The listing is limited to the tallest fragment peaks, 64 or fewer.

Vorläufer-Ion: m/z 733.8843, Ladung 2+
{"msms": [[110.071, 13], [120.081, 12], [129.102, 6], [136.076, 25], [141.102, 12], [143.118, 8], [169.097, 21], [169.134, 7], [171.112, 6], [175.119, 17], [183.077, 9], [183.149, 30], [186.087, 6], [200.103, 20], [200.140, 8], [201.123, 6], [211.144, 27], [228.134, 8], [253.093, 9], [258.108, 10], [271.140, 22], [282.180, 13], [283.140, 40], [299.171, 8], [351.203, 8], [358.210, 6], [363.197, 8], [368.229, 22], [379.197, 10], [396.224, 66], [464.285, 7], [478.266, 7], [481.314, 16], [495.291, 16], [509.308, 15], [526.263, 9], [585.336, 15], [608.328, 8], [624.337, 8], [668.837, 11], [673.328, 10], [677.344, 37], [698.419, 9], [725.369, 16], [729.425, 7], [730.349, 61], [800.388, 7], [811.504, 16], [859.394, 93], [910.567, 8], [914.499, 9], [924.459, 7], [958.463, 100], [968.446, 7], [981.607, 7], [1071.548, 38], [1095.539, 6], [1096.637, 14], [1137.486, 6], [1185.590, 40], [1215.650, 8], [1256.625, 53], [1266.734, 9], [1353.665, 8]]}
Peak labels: 175.119 y1 +R, 363.197 y3 +ST, 526.263 y4 +Y, 673.328 y5 +F, 730.349 y6 +G, 859.394 y7 +E, 958.463 y8 +V, 1071.548 y9 +L, 1185.590 y10 +N, 1256.625 y11 +A, 1353.665 y12 +P, 677.344 y12²⁺, 211.144 b2 +LP, 282.180 b3 +A, 396.224 b4 +N, 509.308 b5 +L, 668.837 y12-NH3²⁺, 379.197 b4-NH3, 183.149 a2, 368.229 a4, 481.314 a5, 725.369 prec-NH3²⁺, 141.102 PA-CO internal, 169.097 PA internal, 186.087 AN internal, 200.140 NL-CO internal, 228.134 NL internal, 283.140 PAN internal, 299.171 ANL internal, 495.291 PANLV internal, 624.337 PANLVE internal, 120.081 imm(F), 136.076 imm(Y)
Proposed sequence: LPANLVEGFYSTR
Confidence in the match: 0.99
Other contenders: -
Modifications: none
Monoisotopic mass: 1465.7565 Da
Mass error: -1.7 ppm
Bonds covered: 11 of 12
From protein: Transmembrane protein (Pden_2733, A1B5M3)
Protein positions: 189-201
Order not shown by the fragments: S11-T12
Probably mixed in: AQAVDAVLLGAVGGPK, 2+, precursor 733.42. Ions: 200.103 b2, 271.140 b3, 358.210 y4, 585.336 y7, 698.419 y8, 811.504 y9, 910.567 y10, 981.607 y11, 1096.637 y12, 1266.734 y14

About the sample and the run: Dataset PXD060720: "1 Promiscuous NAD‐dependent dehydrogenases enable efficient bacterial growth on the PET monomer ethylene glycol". The analysed material came from Paracoccus denitrificans SD1. Recorded for this sample: material: cells. Protein cleavage by trypsin. Spectra from Orbitrap Exploris 480, fragmentation method HCD.